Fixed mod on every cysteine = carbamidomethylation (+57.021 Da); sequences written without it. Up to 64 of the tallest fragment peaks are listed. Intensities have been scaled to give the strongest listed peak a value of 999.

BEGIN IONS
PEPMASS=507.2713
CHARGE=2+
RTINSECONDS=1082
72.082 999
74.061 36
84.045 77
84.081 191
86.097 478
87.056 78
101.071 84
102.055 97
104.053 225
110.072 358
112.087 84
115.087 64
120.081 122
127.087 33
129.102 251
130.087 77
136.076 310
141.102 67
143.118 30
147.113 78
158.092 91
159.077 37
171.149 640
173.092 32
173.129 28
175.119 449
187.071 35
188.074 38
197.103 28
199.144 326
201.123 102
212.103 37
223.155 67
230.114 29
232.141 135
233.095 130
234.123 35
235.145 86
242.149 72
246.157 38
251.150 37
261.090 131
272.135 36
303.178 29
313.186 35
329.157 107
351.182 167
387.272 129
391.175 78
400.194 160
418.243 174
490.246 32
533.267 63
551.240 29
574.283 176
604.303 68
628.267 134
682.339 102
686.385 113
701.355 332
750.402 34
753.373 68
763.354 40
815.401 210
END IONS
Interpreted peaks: 72.082 [Imm-V]; 171.149 [a2]; 175.119 [y1]; 701.355 [y7]; 199.144 [b2]; 815.401 [y8]; 418.243 [y4]; 351.182 [y7^2+]; 158.092 [y1-NH3]; 112.087 [Imm-R-NH3]; 87.056 [Imm-N]; 604.303 [y6]; 533.267 [y5]; 212.103 [internal NP]; 159.077 [internal AD-CO]; 187.071 [internal AD]; 313.186 [b3]
Possible sequences:
#1 VVNPADGSVR	near certain, 99%
Molecular formula: C42H72N14O15
Monoisotopic mass: 1012.5302 Da
Error: -2.1 ppm
Bonds covered: 6 of 9
Protein match: NHL repeat domain protein (MXAN_2873, Q1D8D9)
Order taken from the database: G7-V9

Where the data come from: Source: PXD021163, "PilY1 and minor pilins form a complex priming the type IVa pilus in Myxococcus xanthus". Organism: Myxococcus xanthus DK 1622. Experimental condition: strain: DK1622 derivative. Proteins were subjected to digestion with trypsin. Acquisition instrument: Q Exactive.